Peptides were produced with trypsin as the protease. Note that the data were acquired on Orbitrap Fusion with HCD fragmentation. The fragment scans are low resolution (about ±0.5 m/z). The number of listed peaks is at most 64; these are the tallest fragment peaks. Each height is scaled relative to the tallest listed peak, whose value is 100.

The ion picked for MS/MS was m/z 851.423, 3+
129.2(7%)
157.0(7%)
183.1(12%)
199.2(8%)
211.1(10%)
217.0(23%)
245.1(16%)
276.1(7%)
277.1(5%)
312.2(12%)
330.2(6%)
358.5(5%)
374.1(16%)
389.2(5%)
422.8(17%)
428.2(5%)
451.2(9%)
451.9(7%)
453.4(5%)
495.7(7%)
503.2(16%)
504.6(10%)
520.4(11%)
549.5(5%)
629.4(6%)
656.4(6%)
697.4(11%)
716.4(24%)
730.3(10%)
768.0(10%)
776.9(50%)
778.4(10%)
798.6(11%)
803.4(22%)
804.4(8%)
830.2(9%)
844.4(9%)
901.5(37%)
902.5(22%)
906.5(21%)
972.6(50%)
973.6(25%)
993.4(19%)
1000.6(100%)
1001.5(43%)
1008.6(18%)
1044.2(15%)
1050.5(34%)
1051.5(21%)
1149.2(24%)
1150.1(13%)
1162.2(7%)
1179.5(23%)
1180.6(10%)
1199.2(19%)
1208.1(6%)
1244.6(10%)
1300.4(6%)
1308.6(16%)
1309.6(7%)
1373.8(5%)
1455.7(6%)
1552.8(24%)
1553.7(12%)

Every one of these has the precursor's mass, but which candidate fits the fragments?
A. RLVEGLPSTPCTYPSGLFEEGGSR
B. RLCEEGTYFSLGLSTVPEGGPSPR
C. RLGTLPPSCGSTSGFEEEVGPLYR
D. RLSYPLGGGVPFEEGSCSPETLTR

D fits best. Match counts for b and y ions: 2 for A, 1 for B, 4 for C and 24 for D.

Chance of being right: 99%
Peak identities: 276.1 y(2), 389.2 y(3), 716.4 y(6), 803.4 y(7), 906.5 y(8), 993.4 y(9), 1050.5 y(10), 1179.5 y(11), 1308.6 y(12), 1455.7 y(13), 1552.8 y(14), 776.9 y(14)++, 520.4 b(4), 730.3 b(6), 844.4 b(8), 422.8 b(8)++, 901.5 b(9), 451.2 b(9)++, 1000.6 b(10), 549.5 b(11)++, 1244.6 b(12), 1373.8 b(13), 768.0 y(14)-H2O++, 503.2 b(4)-NH3, 129.2 a(1), 972.6 a(10), 804.4 y(7) isotope, 902.5 b(9) isotope, 1001.5 b(10) isotope, 1051.5 y(10) isotope, 1180.6 y(11) isotope, 1309.6 y(12) isotope, 1553.7 y(14) isotope